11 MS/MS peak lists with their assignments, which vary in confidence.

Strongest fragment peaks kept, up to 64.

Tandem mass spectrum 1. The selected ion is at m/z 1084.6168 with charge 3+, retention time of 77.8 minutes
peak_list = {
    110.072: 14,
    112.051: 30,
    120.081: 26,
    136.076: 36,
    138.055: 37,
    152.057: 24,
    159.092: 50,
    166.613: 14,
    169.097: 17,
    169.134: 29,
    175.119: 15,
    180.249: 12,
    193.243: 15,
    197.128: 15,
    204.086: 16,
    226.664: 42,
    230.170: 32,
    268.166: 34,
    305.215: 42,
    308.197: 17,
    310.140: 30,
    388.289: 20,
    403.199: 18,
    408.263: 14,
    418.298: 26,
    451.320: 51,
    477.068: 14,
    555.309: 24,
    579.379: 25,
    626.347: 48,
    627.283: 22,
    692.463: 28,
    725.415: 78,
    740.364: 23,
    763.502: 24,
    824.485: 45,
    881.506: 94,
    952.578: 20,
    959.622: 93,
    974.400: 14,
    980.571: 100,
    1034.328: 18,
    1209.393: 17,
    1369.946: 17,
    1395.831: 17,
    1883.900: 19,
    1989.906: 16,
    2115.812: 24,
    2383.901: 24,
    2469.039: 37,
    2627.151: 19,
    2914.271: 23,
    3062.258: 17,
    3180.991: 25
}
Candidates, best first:
#1 (+304.21)-SYAVVGVPPDIM(+15.99)GIGPAYAIPVALQK(+304.21) as its M+1 isotope, probability 90%
Chemical formula: C139[13C]14H246N30[15N]4O40S
Explained intensity: 55%
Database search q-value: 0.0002
Protein match: 3-ketoacyl-CoA thiolase, peroxisomal (ACAA1, P09110)
Protein positions: 306-331
Stretches of unproven order: S1-Y2, P8-I20, P21-V22
Annotation:
| m/z | ion |
|---|---|
| 980.571 | b7 |
| 881.506 | b6 |
| 959.622 | y6 |
| 725.415 | b4 |
| 451.320 | y1 |
| 626.347 | b3 |
| 824.485 | b5 |
| 305.215 | intact tag |
| 136.076 | Y immonium |
| 268.166 | int(IGP) |
| 310.140 | int(PPD) |
| 169.134 | int(VP-CO) |
| 692.463 | y3 |
| 579.379 | y2 |
| 555.309 | b2 |
| 763.502 | y4 |
| 627.283 | int(PPDIM(+15.99)G) |
| 952.578 | a7 |
| 403.199 | int(PAYA) |
| 169.097 | int(PA) |
| 197.128 | int(VP) |

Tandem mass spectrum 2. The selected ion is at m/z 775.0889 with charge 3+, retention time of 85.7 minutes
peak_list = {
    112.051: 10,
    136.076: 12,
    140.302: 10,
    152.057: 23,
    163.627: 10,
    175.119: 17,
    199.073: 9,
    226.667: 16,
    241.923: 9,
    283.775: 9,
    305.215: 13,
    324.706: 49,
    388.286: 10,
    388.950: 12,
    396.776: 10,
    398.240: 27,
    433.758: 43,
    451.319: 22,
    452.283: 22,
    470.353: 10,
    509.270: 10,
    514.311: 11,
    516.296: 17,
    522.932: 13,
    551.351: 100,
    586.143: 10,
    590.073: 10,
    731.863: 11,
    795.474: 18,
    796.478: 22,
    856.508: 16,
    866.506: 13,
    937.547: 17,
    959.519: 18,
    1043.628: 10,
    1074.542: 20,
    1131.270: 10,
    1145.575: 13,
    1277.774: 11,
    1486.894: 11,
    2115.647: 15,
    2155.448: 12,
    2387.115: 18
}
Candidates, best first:
#1 (+304.21)-FVPFAAVAAAN(+0.98)CINIPLMR, probability 90%
Chemical formula: C101[13C]7H172N24[15N]2O26S2
Explained intensity: 38%
Stretches of unproven order: P3-F4, V7-A9, I13-I15, P16-M18
Annotation:
| m/z | ion |
|---|---|
| 551.351 | b2 |
| 452.283 | b1 |
| 1074.542 | y9 |
| 795.474 | b4 |
| 959.519 | y8 |
| 516.296 | y4 |
| 175.119 | y1 |
| 937.547 | b6 |
| 856.508 | y7 |
| 305.215 | intact tag |
| 1145.575 | y10 |
| 866.506 | b5 |

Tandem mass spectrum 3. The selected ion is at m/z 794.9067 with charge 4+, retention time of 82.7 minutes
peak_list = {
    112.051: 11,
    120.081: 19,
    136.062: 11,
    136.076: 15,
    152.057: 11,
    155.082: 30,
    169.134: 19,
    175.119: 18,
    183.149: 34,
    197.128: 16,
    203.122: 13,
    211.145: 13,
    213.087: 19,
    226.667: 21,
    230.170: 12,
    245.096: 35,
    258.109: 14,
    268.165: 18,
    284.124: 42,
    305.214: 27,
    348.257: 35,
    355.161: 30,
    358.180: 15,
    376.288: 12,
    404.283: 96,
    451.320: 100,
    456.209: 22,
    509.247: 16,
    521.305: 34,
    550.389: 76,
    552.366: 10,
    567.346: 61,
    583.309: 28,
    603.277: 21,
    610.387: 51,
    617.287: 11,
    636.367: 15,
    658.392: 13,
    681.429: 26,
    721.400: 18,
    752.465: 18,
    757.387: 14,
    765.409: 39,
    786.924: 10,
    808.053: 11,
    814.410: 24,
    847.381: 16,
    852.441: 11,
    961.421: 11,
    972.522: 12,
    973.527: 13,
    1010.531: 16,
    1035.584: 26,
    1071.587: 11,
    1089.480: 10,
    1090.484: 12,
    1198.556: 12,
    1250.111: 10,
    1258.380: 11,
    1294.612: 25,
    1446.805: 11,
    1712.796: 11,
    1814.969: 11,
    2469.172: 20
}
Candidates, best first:
#1 (+304.21)-VYC(+47.98)ENQPM(+15.99)LPIGLSDIPGEAMVK(+304.21), probability 40%
Annotation:
| m/z | ion |
|---|---|
| 451.320 | y1 |
| 404.283 | b1 |
| 550.389 | y2 |
| 567.346 | b2 |
| 284.124 | int(PGE) |
| 355.161 | int(PGEA) |
| 583.309 | int(PIGLSD) |
| 305.214 | intact tag |
| 681.429 | y3 |
| 1035.584 | y7 |
| 752.465 | y4 |
| 268.165 | int(PIG) |
| 847.381 | b4 |
| 358.180 | int(PM(+15.99)L) |
| 136.076 | Y immonium |
| 258.109 | int(GEA) |
| 376.288 | a1 |
| 1090.484 | b6 M+1 |
| 961.421 | b5 |
| 1089.480 | b6 |

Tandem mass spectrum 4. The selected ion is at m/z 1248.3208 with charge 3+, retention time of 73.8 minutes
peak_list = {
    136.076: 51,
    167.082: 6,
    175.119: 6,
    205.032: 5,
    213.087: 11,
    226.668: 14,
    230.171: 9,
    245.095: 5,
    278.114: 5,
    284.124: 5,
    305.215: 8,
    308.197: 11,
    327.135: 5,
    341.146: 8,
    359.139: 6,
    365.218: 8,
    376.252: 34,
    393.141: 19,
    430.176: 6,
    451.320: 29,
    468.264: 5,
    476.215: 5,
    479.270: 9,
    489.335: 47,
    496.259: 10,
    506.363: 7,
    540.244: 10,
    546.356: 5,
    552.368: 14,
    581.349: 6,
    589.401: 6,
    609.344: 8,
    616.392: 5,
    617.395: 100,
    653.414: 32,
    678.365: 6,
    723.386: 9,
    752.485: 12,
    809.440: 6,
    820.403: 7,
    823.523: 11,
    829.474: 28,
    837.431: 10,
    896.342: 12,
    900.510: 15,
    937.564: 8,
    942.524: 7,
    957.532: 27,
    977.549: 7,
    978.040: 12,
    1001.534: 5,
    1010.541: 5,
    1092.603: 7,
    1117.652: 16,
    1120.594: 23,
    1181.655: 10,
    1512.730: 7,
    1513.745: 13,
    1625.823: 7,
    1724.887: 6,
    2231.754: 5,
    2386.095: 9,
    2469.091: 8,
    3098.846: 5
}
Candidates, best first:
#1 (+304.21)-AIQPDAGYYNDLVPPIGMLNNPM(+15.99)NAVTTK(+304.21) as its M+1 isotope, probability 85%
#2 (+304.21)-AIQPDAGYYNDLVPPIGMLN(+0.98)NPM(+15.99)NAVTTK(+304.21), probability 5%
The extra dalton could be deamidation or an isotope peak.
Chemical formula: C154[13C]14H267N37[15N]4O50S2
Explained intensity: 75%
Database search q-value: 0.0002
Protein match: pre-mRNA 3' end processing protein WDR33 (WDR33, Q9C0J8)
Protein positions: 81-109
Stretches of unproven order: P4-D5, Y9-D11, P14-N21, P22-M23
Annotation (top candidate):
| m/z | ion |
|---|---|
| 617.395 | b3 |
| 136.076 | Y immonium |
| 489.335 | b2 |
| 376.252 | b1 |
| 653.414 | y3 |
| 451.320 | y1 |
| 829.474 | b5 |
| 957.532 | b7 |
| 1120.594 | b8 |
| 393.141 | int(YND) |
| 1117.652 | y8-CH4SO |
| 900.510 | b6 |
| 552.368 | y2 |
| 1513.745 | b11 M+1 |
| 752.485 | y4 |
| 823.523 | y5 |
| 213.087 | int(PD) |
| 308.197 | int(PPI) |
| 496.259 | int(PPIGM) |
| 1181.655 | y8 |
| 937.564 | y6 |
| 305.215 | intact tag |
| 609.344 | int(PPIGML) |
| 341.146 | int(QPD) |
| 365.218 | int(PPIG) |
| 1512.730 | b11 |
| 1625.823 | b12 |
| 1092.603 | a8 |
| 430.176 | int(PM(+15.99)NA) |
| 1724.887 | b13 |
| 359.139 | int(NPM(+15.99)) |
| 589.401 | a3 |
| 284.124 | int(PDA) |
| 278.114 | int(YN) |
| 245.095 | int(PM(+15.99)) |
| 327.135 | int(YY) |

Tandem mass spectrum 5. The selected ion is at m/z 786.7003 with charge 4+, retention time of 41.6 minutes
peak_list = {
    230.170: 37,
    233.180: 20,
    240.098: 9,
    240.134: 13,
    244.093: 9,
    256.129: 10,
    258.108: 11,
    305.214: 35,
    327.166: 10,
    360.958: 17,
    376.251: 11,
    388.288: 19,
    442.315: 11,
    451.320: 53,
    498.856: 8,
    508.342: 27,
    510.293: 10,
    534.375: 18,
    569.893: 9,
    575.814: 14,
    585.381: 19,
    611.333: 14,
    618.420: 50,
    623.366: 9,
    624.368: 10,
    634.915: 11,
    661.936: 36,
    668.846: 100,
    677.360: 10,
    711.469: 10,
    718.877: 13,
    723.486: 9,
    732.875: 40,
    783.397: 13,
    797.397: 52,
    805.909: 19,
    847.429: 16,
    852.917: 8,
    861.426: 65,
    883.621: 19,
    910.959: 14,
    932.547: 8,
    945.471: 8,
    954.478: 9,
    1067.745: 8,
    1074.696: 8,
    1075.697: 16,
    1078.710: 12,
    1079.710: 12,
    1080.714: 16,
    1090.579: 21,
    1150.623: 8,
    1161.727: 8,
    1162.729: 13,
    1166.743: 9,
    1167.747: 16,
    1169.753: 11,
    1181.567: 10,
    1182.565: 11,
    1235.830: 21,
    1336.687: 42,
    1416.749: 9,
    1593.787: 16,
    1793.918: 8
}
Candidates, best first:
#1 (+304.21)-TRELQSMADQEQVSPAAIK(+304.21)K(+304.21) as its M+1 isotope, probability 99%
Chemical formula: C117[13C]21H235N31[15N]6O42S
Explained intensity: 63%
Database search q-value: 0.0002
Protein match: Pyrroline-5-carboxylate reductase 1, mitochondrial (PYCR1, P32322)
Protein positions: 265-284
Stretches of unproven order: T1-Q5
Annotation:
| m/z | ion |
|---|---|
| 668.846 | b9^2+ |
| 861.426 | b12^2+ |
| 451.320 | y1 |
| 797.397 | b11^2+ |
| 618.420 | y6^2+ |
| 1336.687 | b9 |
| 732.875 | b10^2+ |
| 661.936 | y7^2+ |
| 305.214 | intact tag |
| 1235.830 | y6 |
| 883.621 | y2 |
| 534.375 | y4^2+ |
| 1593.787 | b11 |
| 575.814 | b7^2+ |
| 910.959 | b13^2+ |
| 611.333 | b8^2+ |
| 240.134 | int(PAA) |
| 258.108 | int(QE) |
| 442.315 | y2^2+ |
| 327.166 | int(SPAA) |
| 510.293 | b6^2+ |
| 256.129 | int(SPA) |
| 711.469 | y8^2+ |
| 569.893 | y5^2+ |
| 240.098 | int(QE-H2O) |
| 244.093 | int(DQ) |
| 954.478 | b14^2+ |
| 932.547 | b5 |
| 852.917 | b12-NH3^2+ |
| 945.471 | b14-H2O^2+ |
| 498.856 | y3^2+ |
| 1067.745 | y4 |
| 1150.623 | b7 |

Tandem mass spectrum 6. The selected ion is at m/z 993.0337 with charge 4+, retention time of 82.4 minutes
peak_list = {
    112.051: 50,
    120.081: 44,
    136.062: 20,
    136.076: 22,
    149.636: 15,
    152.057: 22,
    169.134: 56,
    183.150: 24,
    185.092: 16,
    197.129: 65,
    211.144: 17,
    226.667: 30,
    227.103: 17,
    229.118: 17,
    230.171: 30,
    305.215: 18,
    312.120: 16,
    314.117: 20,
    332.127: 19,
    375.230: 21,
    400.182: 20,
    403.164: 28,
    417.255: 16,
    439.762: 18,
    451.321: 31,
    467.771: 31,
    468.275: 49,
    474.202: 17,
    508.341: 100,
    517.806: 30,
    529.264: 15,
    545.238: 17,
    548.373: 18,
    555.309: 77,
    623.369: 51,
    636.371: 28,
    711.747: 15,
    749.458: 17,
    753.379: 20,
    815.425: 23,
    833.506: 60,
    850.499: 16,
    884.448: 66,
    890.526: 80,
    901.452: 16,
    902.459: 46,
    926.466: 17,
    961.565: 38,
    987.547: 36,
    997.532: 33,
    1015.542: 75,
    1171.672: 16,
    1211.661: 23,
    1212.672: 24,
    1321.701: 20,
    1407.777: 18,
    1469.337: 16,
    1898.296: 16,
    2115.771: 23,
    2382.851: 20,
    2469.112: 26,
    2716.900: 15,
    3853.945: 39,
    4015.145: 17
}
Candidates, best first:
#1 (+304.21)-YSPYSIPVPVPDGSSLLTTALPSM(+15.99)AAAAGPLDGK(+304.21) as its M+1 isotope, probability 90%
Chemical formula: C167[13C]14H289N37[15N]4O55S
Explained intensity: 63%
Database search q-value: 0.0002
Protein match: T-box transcription factor TBX3 (TBX3, O15119)
Protein positions: 640-673
Stretches of unproven order: P3-Y4, P7-V8, P9-V10, P11-S23, M24-A27, P30-L31
Annotation:
| m/z | ion |
|---|---|
| 508.341 | y2 |
| 890.526 | y6 |
| 555.309 | b2 |
| 1015.542 | b6 |
| 884.448 | b5-H2O |
| 197.129 | int(PV) |
| 833.506 | y5 |
| 169.134 | int(PV-CO) |
| 623.369 | y3 |
| 468.275 | b1 |
| 902.459 | b5 |
| 961.565 | y7 |
| 987.547 | a6 |
| 997.532 | b6-H2O |
| 451.321 | y1 |
| 403.164 | int(PSM(+15.99)A) |
| 1212.672 | b8 M+1 |
| 183.150 | int(IP-CO) |
| 815.425 | b4 |
| 1211.661 | b8 |
| 136.076 | Y immonium |
| 314.117 | int(PSM(+15.99)-H2O) |
| 1321.701 | y11 |
| 332.127 | int(PSM(+15.99)) |
| 305.215 | intact tag |
| 1407.777 | b10 |
| 229.118 | int(LD) |
| 474.202 | int(PSM(+15.99)AA) |
| 211.144 | int(IP) |
| 545.238 | int(PSM(+15.99)AAA) |
| 185.092 | int(SP) |
| 417.255 | y5^2+ |

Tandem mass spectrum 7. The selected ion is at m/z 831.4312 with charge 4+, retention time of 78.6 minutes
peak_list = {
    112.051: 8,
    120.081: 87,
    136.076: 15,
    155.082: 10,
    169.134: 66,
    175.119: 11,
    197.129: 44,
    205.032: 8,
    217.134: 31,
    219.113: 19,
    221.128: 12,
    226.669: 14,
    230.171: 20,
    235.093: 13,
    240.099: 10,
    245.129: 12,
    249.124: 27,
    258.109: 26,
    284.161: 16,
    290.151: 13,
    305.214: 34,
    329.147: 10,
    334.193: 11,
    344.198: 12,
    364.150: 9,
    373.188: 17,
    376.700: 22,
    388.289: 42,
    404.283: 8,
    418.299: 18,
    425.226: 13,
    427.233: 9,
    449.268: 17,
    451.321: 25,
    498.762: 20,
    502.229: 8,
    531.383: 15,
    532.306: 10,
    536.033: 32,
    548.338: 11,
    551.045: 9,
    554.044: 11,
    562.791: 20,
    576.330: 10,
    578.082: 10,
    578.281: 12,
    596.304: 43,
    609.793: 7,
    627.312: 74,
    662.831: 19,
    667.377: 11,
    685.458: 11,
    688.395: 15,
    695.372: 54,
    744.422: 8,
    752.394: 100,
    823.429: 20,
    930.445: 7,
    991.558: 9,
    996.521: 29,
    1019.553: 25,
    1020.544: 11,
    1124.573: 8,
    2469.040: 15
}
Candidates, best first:
#1 (+304.21)-GSM(+15.99)VGPFQEAAFALPVSGMDK(+304.21)PVFTD, probability 90%
Chemical formula: C138[13C]14H234N30[15N]4O44S2
Explained intensity: 39%
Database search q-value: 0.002
Protein match: Peptidyl-prolyl cis-trans isomerase NIMA-interacting 4 (PIN4, Q9Y237)
Protein positions: 88-113
Stretches of unproven order: G1-S2, P6-F7, E9-K21, P22-F24, T25-D26
Annotation:
| m/z | ion |
|---|---|
| 752.394 | b5 |
| 120.081 | F immonium |
| 695.372 | b4 |
| 596.304 | b3 |
| 305.214 | intact tag |
| 996.521 | b7 |
| 373.188 | int(PFQ) |
| 449.268 | b2 |
| 284.161 | int(PVS) |
| 688.395 | b5-CH4SO |
| 290.151 | int(AAF) |
| 235.093 | y2 |
| 344.198 | int(PVF) |
| 578.281 | y5 |
| 667.377 | a4 |
| 532.306 | b3-CH4SO |
| 329.147 | int(QEA) |
| 364.150 | y3-H2O |
| 1124.573 | b8 |
| 502.229 | int(PFQE) |

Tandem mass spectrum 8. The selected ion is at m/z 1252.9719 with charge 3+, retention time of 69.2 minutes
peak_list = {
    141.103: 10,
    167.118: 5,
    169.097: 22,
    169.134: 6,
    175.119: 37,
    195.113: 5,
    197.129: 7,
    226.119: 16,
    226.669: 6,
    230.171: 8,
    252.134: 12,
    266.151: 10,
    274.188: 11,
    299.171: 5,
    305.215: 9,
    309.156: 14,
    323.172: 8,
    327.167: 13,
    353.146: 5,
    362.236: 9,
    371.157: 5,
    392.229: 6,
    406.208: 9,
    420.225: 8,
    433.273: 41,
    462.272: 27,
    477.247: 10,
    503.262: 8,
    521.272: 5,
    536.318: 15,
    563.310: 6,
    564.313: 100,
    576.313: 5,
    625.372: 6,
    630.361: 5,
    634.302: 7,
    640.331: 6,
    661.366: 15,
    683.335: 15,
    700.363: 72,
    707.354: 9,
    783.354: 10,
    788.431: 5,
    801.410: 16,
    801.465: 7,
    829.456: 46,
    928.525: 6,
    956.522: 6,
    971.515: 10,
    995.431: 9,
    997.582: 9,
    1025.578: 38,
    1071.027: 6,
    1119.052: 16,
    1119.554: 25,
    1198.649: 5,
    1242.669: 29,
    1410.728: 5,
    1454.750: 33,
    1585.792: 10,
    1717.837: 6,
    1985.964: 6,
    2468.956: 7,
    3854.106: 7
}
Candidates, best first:
#1 (+304.21)-GAMPPAPVPAGTPAPPGPATMMPDGTLGLTPPTTER as its M+1 isotope, probability 90%
Chemical formula: C159[13C]7H268N40[15N]2O50S3
Explained intensity: 78%
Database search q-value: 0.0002
Protein match: Non-POU domain-containing octamer-binding protein (NONO, Q15233)
Protein positions: 399-434
Stretches of unproven order: P5-A6, P7-V8, P9-A14, P15-G17, P18-M21, P23-D24, G25-L27, G28-L29, P31-E35
Annotation:
| m/z | ion |
|---|---|
| 564.313 | b3 |
| 700.363 | y6 |
| 829.456 | b6 |
| 433.273 | b2 |
| 1025.578 | b8 |
| 175.119 | y1 |
| 1454.750 | y14 |
| 1242.669 | y12 |
| 462.272 | int(PPAPV) |
| 1119.554 | y22^2+ M+1 |
| 169.097 | int(PA) |
| 801.410 | y7 |
| 1119.052 | y22^2+ |
| 226.119 | int(PAG) |
| 683.335 | y6-NH3 |
| 536.318 | a3 |
| 661.366 | b4 |
| 327.167 | int(PAGT) |
| 252.134 | int(PPG) |
| 266.151 | int(PPA) |
| 141.103 | int(PA-CO) |
| 971.515 | y9 |
| 1585.792 | y15 |
| 305.215 | intact tag |
| 997.582 | a8 |
| 362.236 | b1 |
| 323.172 | int(APPG) |
| 420.225 | int(PAPPG) |
| 801.465 | a6 |
| 197.129 | int(PV) |
| 1985.964 | y19 |
| 169.134 | int(PV-CO) |
| 195.113 | int(PP) |
| 167.118 | int(PP-CO) |
| 371.157 | int(PDGT) |
| 521.272 | int(PPGPAT) |

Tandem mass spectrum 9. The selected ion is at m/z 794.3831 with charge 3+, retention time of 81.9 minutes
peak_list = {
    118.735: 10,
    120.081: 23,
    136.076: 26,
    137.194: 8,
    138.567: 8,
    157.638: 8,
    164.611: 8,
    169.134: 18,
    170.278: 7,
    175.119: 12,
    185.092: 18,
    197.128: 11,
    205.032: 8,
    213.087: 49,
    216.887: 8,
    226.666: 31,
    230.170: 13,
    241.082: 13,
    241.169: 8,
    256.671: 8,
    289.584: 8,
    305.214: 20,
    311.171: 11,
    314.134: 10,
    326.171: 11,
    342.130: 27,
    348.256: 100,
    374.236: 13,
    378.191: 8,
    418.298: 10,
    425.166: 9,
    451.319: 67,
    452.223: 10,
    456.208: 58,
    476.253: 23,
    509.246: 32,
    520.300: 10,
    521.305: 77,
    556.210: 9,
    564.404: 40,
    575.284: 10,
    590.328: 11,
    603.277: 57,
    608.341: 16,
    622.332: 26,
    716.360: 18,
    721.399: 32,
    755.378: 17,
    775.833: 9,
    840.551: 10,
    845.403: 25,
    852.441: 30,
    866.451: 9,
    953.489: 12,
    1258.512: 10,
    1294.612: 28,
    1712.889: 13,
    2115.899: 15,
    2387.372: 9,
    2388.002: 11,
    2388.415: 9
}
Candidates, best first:
#1 (+304.21)-C(+47.98)FIEEIPDETMVIGNYR, probability 90%
Chemical formula: C97[13C]7H162N22[15N]2O35S2
Explained intensity: 37%
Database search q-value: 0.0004
Stretches of unproven order: E5-I6, P7-E9, N15-Y16
Annotation:
| m/z | ion |
|---|---|
| 456.208 | b1 |
| 603.277 | b2 |
| 509.246 | y4 |
| 721.399 | y6 |
| 852.441 | y7 |
| 1294.612 | y11 |
| 342.130 | int(PDE) |
| 136.076 | Y immonium |
| 622.332 | y5 |
| 845.403 | b4 |
| 120.081 | F immonium |
| 305.214 | intact tag |
| 716.360 | b3 |
| 175.119 | y1 |
| 953.489 | y8 |
| 326.171 | int(IPD) |
| 575.284 | a2 |
| 452.223 | y3 |

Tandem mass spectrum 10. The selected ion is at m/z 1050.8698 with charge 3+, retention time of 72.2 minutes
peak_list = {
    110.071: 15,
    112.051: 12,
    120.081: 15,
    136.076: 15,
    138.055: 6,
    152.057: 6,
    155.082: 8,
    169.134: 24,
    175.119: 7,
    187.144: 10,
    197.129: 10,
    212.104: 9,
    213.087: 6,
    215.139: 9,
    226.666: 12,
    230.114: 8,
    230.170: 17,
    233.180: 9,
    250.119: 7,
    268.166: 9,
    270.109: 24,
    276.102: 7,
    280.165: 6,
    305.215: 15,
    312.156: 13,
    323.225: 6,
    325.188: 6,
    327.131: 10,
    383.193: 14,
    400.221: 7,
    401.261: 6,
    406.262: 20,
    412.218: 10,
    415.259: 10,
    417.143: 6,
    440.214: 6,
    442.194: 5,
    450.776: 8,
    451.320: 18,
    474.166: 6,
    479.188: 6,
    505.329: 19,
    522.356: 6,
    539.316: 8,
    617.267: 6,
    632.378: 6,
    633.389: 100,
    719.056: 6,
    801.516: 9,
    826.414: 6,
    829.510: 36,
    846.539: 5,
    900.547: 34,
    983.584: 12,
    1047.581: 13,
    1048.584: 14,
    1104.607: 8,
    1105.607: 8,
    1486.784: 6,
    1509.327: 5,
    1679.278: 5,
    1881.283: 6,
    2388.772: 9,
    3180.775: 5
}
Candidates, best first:
#1 (+304.21)-TVQPVAM(+15.99)GPDGLPVDASSVSNNYIQTLG, probability 90%
Chemical formula: C130[13C]7H221N33[15N]2O47S
Explained intensity: 54%
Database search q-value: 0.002
Protein match: Catenin delta-1 (CTNND1, O60716)
Protein positions: 152-179
Stretches of unproven order: P4-V5, P9-L12, P13-G28
Annotation:
| m/z | ion |
|---|---|
| 633.389 | b3 |
| 829.510 | b5 |
| 900.547 | b6 |
| 270.109 | int(GPD) |
| 406.262 | b1 |
| 505.329 | b2 |
| 136.076 | Y immonium |
| 305.215 | intact tag |
| 1048.584 | b7 M+1 |
| 383.193 | int(PDGL) |
| 312.156 | int(PVD) |
| 1047.581 | b7 |
| 983.584 | b7-CH4SO |
| 327.131 | int(GPDG) |
| 801.516 | a5 |
| 268.166 | int(PVA) |
| 1105.607 | b8 M+1 |
| 1104.607 | b8 |
| 276.102 | int(AM(+15.99)G) |
| 400.221 | y4-H2O |
| 479.188 | int(SNNY) |
| 325.188 | int(VQP) |
| 417.143 | int(M(+15.99)GPD) |
| 1486.784 | b12 |

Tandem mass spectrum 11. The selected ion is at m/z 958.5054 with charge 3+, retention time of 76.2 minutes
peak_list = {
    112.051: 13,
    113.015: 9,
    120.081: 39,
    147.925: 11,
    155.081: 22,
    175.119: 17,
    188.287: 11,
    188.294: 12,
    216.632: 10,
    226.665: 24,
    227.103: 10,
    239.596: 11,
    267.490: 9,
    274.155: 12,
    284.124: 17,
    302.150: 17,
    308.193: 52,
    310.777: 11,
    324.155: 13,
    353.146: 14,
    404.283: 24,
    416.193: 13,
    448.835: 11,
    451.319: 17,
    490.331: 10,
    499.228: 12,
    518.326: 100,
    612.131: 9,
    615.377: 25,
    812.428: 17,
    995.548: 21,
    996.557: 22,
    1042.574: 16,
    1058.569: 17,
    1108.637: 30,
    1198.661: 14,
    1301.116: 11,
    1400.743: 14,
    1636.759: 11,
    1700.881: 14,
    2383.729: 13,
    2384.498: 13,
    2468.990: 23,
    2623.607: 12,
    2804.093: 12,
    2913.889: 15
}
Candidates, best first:
#1 (+304.21)-VGGPPPEGLPGFNSGVM(+15.99)LLNLEAMR as its M+1 isotope, probability 55%
#2 (+304.21)-VGGPPPEGLPGFNSGVMLLNLEAM(+15.99)R as its M+1 isotope, probability 30%
Same sequence; the site is what is uncertain.
Protein match: Xyloside xylosyltransferase 1 (XXYLT1, Q8NBI6)
Protein positions: 277-301
Annotation (top candidate):
| m/z | ion |
|---|---|
| 518.326 | b3 |
| 120.081 | F immonium |
| 1108.637 | b9 |
| 615.377 | b4 |
| 404.283 | b1 |
| 996.557 | b8 M+1 |
| 995.548 | b8 |
| 302.150 | int(PGF) |
| 175.119 | y1 |
| 284.124 | int(PEG) |
| 1042.574 | y9-CH4SO |
| 1700.881 | y16-CH4SO |
| 1198.661 | y11-CH4SO |
| 416.193 | int(PGFN) |
| 324.155 | int(PPE) |
| 490.331 | a3 |

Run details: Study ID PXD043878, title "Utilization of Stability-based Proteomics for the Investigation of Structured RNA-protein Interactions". The specimen is from Homo sapiens. Recorded for this sample: strain: LNCaP; material: nuclear lysate. Digestion of the proteins employed trypsin. Acquisition details: instrument Orbitrap Exploris 480, fragmentation HCD.